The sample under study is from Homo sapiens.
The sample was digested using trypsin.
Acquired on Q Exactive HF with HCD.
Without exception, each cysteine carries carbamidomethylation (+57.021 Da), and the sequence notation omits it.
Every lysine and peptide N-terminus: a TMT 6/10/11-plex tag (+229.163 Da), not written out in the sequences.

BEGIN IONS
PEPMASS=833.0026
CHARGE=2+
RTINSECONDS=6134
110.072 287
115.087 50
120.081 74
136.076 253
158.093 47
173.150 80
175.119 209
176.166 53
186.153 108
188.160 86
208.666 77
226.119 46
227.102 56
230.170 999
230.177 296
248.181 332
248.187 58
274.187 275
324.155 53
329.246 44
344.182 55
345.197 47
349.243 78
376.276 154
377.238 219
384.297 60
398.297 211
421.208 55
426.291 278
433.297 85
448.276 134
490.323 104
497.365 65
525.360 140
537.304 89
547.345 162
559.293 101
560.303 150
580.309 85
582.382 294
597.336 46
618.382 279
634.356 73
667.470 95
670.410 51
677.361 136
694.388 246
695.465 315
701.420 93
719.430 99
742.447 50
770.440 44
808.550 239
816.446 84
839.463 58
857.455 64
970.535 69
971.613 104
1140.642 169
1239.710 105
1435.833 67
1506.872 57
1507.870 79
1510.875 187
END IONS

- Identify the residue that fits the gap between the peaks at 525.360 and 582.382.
  They sit 57.022 apart, and that matches glycine (G) (residue mass 57.021).

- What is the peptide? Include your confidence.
  1) PVVGIIYPPPEVR: almost certain

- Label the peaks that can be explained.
  175.119: y(1)
274.187: y(2)
597.336: y(5)
694.388: y(6)
857.455: y(7)
970.535: y(8)
1140.642: y(10)
1239.710: y(11)
426.291: b(2)
525.360: b(3)
582.382: b(4)
695.465: b(5)
808.550: b(6)
971.613: b(7)
158.093: y(1)-17
580.309: y(5)-17
677.361: y(6)-17
398.297: a(2)
497.365: a(3)
667.470: a(5)
324.155: internal-PPE
421.208: internal-PPPE
136.076: Y immonium
230.170: tag ion